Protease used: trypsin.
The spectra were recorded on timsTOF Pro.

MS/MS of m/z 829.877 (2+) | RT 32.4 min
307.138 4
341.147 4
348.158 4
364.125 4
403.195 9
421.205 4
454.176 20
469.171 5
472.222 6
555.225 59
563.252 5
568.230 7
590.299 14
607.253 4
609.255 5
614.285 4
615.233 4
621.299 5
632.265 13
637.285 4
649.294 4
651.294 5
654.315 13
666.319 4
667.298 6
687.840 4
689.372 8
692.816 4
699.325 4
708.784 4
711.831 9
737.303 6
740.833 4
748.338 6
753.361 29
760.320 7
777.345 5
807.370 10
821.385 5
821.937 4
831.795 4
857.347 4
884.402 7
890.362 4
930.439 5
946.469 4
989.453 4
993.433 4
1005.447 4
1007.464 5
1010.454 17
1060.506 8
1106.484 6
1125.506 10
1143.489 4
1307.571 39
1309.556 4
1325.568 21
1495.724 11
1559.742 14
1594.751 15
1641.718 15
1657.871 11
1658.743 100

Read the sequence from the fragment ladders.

Precursor: m/z 829.877; charge: 2+; neutral mass: 1657.739 Da.

y-ion ladder, read starting at the C-terminus, from H2O plus a proton (19.018):
y2 307.138: +288.120 = a gap (could be C(+57.02) + K, in either order)
y3 454.176: +147.038 = M(+15.99)
y4 555.225: +101.049 = T
y6 753.361: +198.136 = tentatively V + V
y8 1010.454: +257.093 = a gap (could be C(+57.02) + P, or E + Q, in either order)
y(n) 1325.568: +315.114 = a gap (could be E + W, in either order)
Step from the final y ion to the whole peptide (MH+): 333.18 = a gap of unknown composition

Series: b; read from: N-terminus; start: a proton (1.007):
b(n) 421.205: +420.198 = a gap of unknown composition
b(n) 649.294: +228.089 = a gap (could be M + P, or N + N, in either order)
b(n) 777.345: +128.051 = Q
b(n) 1005.447: +228.102 = a gap (could be D + L/I, or E + V, or M + P, or N + N, in either order)

Between the cleavages of b 421.205 and y 1325.568, by the precursor mass: 87.02 = S
Between the cleavages of b 777.345 and y 753.361, by the precursor mass: 129.05 = E
Between the cleavages of b 1005.447 and y 753.361, by the precursor mass: 99.05 = V
Between the cleavages of b 1005.447 and y 555.225, by the precursor mass: 99.08 = V

Together the steps give {333.18}S{228.089}QEVVTM(+15.99){288.120}, with each open stretch written as its mass.

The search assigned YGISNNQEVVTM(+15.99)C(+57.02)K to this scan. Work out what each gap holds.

333.18: YGI, 333.169 by calculation
228.089: NN, 228.086 by calculation
288.120: C(+57.02)K, 288.126 by calculation
Peptide mass: 1657.744 Da (calculated).

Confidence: 99%
Assignments: 307.138 y2 | 348.158 int VTM(+15.99) | 403.195 b4-18 | 421.205 b4 | 454.176 y3 | 555.225 y4 | 632.265 b6-17 | 649.294 b6 | 748.338 y13(2+) | 753.361 y6 | 760.320 b7-17 | 777.345 b7 | 993.433 y8-17 | 1005.447 b9 | 1010.454 y8 | 1106.484 y9-18 | 1307.571 y11-18 | 1325.568 y11 | 1658.743 prec